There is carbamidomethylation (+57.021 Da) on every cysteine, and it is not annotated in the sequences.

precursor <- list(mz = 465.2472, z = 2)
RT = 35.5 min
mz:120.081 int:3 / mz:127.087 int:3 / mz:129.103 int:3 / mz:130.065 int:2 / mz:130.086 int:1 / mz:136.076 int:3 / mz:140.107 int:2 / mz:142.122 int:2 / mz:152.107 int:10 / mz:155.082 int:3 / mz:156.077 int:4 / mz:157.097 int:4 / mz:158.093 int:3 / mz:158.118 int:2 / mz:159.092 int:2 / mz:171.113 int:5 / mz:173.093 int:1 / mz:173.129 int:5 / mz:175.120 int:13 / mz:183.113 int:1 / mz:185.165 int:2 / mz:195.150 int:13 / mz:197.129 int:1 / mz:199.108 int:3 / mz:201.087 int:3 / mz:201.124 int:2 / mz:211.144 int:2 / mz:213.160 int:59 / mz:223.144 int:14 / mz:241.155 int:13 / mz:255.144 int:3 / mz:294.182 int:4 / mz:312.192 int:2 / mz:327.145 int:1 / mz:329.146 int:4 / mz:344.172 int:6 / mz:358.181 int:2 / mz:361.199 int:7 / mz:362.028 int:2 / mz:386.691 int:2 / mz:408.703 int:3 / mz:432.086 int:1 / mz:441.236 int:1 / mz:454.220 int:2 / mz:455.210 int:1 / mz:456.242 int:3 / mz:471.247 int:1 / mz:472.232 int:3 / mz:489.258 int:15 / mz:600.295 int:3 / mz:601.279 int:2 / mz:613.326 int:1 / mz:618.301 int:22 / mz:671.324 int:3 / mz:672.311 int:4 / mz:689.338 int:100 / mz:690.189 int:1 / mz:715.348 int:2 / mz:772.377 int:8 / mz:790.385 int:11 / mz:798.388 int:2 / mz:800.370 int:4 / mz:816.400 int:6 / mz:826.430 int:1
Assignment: [Delta:H(2)C(2)]-LTAEQWR
Match confidence: 0.80
Other possibilities: none in contention
Observed mass: 928.480 Da
Annotation: 140.107 = b1, 155.082 = int. TA-H2O, 158.093 = y1-NH3, 159.092 = imm(W), 173.093 = int. TA, 175.120 = y1, 201.087 = int. AE, 213.160 = a2, 223.144 = b2-H2O, 241.155 = b2, 294.182 = b3-H2O, 312.192 = b3, 329.146 = int. AEQ, 344.172 = y2-NH3, 361.199 = y2, 386.691 = y6-H2O 2+, 441.236 = b4, 456.242 = p-H2O 2+, 471.247 = y3-H2O, 472.232 = y3-NH3, 489.258 = y3, 600.295 = y4-H2O, 601.279 = y4-NH3, 618.301 = y4, 671.324 = y5-H2O, 672.311 = y5-NH3, 689.338 = y5, 772.377 = y6-H2O, 790.385 = y6

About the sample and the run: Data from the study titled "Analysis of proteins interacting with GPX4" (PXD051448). Source species: Homo sapiens. Sample details: strain: A375; material: cell lysate; genotype: overexpression of Flag-GPX4; extract: anti-Flag immunoprecipitation. The digest was prepared with trypsin. Mass spectrometer: LTQ Orbitrap. Fragmentation method: HCD.